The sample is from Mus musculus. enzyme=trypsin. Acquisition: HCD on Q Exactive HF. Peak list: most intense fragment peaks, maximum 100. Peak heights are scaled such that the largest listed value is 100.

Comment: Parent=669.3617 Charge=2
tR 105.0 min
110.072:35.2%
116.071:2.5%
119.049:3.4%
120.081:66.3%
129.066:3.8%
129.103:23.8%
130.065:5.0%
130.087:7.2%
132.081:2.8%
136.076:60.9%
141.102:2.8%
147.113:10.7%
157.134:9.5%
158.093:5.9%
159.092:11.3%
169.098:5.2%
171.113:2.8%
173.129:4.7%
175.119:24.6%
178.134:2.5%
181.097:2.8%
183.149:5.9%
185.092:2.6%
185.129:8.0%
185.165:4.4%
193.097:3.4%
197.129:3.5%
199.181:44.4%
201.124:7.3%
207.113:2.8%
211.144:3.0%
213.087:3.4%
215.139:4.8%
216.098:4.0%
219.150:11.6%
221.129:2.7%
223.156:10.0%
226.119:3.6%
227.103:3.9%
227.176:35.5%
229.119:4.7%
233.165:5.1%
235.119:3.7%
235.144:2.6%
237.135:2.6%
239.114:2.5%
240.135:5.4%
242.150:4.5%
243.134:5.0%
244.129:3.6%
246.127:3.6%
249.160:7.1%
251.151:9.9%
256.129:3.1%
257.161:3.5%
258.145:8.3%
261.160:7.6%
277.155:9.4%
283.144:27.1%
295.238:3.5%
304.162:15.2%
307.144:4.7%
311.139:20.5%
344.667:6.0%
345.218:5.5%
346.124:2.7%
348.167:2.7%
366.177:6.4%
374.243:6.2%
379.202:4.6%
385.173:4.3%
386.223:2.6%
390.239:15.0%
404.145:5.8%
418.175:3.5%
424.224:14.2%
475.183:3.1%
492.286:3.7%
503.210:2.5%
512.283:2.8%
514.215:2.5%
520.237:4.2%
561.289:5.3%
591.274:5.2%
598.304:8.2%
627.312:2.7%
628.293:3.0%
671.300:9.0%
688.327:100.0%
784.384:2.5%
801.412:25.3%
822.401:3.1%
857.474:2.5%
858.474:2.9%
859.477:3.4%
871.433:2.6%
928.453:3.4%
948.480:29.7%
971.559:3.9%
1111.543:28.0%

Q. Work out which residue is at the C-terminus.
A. R, arginine.

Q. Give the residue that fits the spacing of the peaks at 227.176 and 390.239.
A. It works out to 163.063, which fits tyrosine (Y) (residue mass 163.063).

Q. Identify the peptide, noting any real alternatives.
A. LLYFLPASEER 0.99

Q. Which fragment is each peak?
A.
175.119 y1 +R
304.162 y2 +E
520.237 y4 +SE
591.274 y5 +A
688.327 y6 +P
344.667 y6++
801.412 y7 +L
948.480 y8 +F
1111.543 y9 +Y
227.176 b2 +LL
390.239 b3 +Y
158.093 y1-NH3
503.210 y4-NH3
671.300 y6-NH3
784.384 y7-NH3
199.181 a2
141.102 internal PA-CO
169.098 internal PA
183.149 internal LP-CO
211.144 internal LP
233.165 internal FL-CO
249.160 internal LY-CO
256.129 internal PAS
261.160 internal FL
277.155 internal LY
283.144 internal YF-CO
311.139 internal YF
346.124 internal SEE
385.173 internal PASE
424.224 internal LYF
514.215 internal PASEE
120.081 immonium F
136.076 immonium Y

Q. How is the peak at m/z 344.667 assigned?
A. m/z 344.667 corresponds to y6++, i.e. the last 6 residues (PASEER), charge 2+.